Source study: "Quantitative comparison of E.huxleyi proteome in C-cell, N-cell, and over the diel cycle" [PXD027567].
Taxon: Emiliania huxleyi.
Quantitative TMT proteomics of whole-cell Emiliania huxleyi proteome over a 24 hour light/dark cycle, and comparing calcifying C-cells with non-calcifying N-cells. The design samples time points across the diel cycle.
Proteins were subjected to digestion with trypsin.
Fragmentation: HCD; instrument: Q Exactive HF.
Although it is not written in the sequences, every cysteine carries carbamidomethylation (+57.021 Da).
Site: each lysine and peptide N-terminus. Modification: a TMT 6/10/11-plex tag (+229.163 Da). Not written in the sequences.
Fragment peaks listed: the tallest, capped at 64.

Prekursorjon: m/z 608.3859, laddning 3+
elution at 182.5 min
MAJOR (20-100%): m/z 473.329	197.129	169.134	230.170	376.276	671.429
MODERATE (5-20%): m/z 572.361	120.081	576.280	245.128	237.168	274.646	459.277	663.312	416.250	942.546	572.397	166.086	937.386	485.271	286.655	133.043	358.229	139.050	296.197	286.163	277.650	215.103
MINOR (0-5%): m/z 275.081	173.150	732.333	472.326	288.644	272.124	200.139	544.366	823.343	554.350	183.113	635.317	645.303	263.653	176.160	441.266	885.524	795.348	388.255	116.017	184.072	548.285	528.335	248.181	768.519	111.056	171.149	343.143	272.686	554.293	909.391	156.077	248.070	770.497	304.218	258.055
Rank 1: QTIVVDGLPVVPK [0.99]
Formula: C79[13C]8H149N17[15N]2O22; Calculated monoisotopic mass: 1822.1334 Da; Mass error: +1.4 ppm; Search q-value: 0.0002
Peak identities: 376.276 [y1]; 473.329 [y2]; 237.168 [y2^2]; 572.397 [y3]; 768.519 [y5]; 358.229 [b1]; 459.277 [b2]; 572.361 [b3]; 671.429 [b4]; 770.497 [b5]; 885.524 [b6]; 942.546 [b7]; 441.266 [b2-18]; 554.350 [b3-18]; 544.366 [a3]; 272.124 [VDG internal]; 296.197 [PVV internal]; 230.170 [whole tag]